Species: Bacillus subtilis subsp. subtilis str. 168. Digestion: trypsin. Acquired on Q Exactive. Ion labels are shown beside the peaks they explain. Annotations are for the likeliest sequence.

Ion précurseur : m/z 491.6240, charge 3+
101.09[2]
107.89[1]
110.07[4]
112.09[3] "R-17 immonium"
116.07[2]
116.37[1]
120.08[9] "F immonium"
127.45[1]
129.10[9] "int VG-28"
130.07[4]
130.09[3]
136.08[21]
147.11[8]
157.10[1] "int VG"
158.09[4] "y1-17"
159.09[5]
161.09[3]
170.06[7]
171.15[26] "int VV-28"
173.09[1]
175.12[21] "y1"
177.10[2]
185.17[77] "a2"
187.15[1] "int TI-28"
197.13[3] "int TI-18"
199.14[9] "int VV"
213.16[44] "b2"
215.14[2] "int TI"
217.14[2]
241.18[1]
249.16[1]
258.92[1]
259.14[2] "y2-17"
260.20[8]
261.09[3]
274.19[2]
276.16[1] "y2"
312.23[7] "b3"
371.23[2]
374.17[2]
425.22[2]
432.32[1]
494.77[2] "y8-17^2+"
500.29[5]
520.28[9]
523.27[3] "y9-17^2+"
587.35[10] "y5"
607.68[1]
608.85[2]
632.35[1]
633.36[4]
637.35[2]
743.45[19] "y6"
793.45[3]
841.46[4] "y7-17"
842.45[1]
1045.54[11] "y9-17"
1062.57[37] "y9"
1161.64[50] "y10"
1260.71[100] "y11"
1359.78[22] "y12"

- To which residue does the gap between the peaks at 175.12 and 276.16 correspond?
  A difference of 101.04 is observed; it matches threonine (T), residue mass 101.05.

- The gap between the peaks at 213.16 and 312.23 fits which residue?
  The spacing comes out at 99.07. That corresponds to valine (V), residue mass 99.07.

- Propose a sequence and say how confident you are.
  IVVVGFDRPTITR, 99%

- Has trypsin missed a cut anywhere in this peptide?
  Zero.

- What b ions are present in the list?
  b2 and b3.